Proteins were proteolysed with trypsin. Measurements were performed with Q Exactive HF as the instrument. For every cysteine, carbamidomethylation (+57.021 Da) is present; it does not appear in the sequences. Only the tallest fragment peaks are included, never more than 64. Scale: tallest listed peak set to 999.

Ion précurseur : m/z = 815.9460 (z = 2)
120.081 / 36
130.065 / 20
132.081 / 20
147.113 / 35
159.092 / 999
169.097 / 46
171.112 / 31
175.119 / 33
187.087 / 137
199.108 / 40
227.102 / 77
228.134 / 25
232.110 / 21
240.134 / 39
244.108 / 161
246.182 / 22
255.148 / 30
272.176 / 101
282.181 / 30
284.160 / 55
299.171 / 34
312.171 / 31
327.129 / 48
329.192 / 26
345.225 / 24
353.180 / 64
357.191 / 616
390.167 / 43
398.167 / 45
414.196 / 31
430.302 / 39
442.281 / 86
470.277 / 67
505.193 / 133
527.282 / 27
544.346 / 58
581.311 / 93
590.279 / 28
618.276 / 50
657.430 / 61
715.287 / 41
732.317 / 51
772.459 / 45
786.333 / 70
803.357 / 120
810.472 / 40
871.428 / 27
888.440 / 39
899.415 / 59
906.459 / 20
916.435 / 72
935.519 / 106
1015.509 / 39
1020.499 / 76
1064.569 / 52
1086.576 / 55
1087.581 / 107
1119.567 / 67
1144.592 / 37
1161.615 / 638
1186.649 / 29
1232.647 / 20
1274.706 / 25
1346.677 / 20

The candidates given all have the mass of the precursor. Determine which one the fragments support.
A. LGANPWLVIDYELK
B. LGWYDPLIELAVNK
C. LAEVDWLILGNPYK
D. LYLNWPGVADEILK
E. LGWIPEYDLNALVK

The peptide is LGWIPEYDLNALVK (E).

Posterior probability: 99%
Fragment annotation: 159.092 W immonium; 1161.615 y10; 357.191 b3; 244.108 int(GW); 505.193 int(PEYD); 935.519 y8; 581.311 y10(2+); 442.281 a4; 227.102 int(PE); 470.277 b4; 657.430 y6; 544.346 y5; 1064.569 y9; 732.317 int(PEYDLN); 618.276 int(PEYDL); 772.459 y7; 390.167 int(PEY); 199.108 int(PE-CO); 430.302 y4; 1144.592 y10-NH3; 147.113 y1; 299.171 int(LNA); 171.112 b2; 414.196 int(DLNA); 1274.706 y11; 228.134 int(LN); 246.182 y2